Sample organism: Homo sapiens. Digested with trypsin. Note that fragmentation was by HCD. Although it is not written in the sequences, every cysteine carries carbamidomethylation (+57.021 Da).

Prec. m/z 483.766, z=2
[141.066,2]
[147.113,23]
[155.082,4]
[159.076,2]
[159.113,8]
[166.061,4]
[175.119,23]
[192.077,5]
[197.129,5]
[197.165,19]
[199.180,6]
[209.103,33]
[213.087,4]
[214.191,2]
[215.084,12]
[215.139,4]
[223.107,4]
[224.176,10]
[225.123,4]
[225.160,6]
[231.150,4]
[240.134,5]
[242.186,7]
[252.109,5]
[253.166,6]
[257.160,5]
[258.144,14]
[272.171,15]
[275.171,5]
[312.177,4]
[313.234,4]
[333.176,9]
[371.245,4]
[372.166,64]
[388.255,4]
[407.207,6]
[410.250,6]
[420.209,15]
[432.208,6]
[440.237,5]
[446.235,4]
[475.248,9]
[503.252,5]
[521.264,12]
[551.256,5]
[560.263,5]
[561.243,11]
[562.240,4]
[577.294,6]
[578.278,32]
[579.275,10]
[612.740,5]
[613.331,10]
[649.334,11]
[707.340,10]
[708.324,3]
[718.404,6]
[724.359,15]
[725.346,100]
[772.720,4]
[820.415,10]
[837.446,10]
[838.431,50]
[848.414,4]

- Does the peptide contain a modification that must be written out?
  Yes, the peptide bears deamidation on Q8.

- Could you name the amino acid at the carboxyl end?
  It is lysine (K).

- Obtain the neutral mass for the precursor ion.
  965.517 Da, the result of (m/z minus 1.00728) times 2.

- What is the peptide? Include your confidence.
  KLFGTSGQ(deam)K (99%)

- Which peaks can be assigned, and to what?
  {"y1": 147.11, "y3": 333.18, "y4": 420.21, "y6": 578.28, "y7": 725.35, "y8": 838.43, "b2": 242.19, "b8": 820.42, "y2-18": 258.14, "y6-18": 560.26, "y7-18": 707.34, "y7-17": 708.32, "b2-18": 224.18, "b2-17": 225.16, "b3-18": 371.25, "a2": 214.19, "p-17(2+)": 475.25, "internal GT-18": 141.07, "internal GT": 159.08}

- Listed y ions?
  y1, y3, y4, y6, y7 and y8.

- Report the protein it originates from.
  Epidermal growth factor receptor (EGFR, P00533), residues 479 to 487.

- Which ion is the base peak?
  You are looking at y7 at m/z 725.346, which corresponds to the last 7 residues (FGTSGQK), charge 1+.

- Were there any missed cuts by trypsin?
  Yes; the enzyme missed 1, after K1.